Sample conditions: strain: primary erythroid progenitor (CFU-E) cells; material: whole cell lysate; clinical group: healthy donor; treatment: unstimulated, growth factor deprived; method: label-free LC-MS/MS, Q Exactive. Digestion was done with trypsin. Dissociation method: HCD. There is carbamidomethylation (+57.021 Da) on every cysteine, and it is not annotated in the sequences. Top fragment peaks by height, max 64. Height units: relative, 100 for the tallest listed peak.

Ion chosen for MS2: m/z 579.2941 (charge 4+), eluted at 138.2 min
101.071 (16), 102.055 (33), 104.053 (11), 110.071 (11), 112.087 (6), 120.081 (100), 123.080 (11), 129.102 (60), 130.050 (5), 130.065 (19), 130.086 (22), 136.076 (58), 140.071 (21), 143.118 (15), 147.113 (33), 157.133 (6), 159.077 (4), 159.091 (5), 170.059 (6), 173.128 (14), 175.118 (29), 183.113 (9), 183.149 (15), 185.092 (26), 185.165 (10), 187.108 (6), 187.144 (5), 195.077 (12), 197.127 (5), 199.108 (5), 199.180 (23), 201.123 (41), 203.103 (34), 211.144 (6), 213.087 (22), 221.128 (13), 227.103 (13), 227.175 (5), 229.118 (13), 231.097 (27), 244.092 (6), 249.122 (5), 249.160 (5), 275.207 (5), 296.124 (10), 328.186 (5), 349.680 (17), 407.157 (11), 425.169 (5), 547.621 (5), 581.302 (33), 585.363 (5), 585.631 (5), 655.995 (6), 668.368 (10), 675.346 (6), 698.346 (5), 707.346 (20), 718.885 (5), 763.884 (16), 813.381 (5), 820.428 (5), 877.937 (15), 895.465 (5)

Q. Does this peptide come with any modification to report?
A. Yes, the peptide bears oxidation on M17.

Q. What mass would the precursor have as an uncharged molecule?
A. It is 2313.147 Da, since (m/z − 1.00728) × 4 gives that value.

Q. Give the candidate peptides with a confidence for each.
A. ETTEVDLLTKELEDFEM[Oxidation]KK 0.90

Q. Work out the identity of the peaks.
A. {"a(1)": 102.055, "M immonium": 104.053, "F immonium": 120.081, "y(1)-H2O": 129.102, "y(1)-NH3": 130.086, "y(1)": 147.113, "a(2)": 203.103, "b(2)-H2O": 213.087, "b(2)": 231.097, "y(2)": 275.207, "int. VDL": 328.186, "y(5)++": 349.680, "y(14)+++": 585.631, "y(11)-CH4SO++": 675.346, "y(5)": 698.346, "y(11)++": 707.346, "y(12)++": 763.884, "y(6)": 813.381, "y(13)++": 820.428, "y(14)++": 877.937}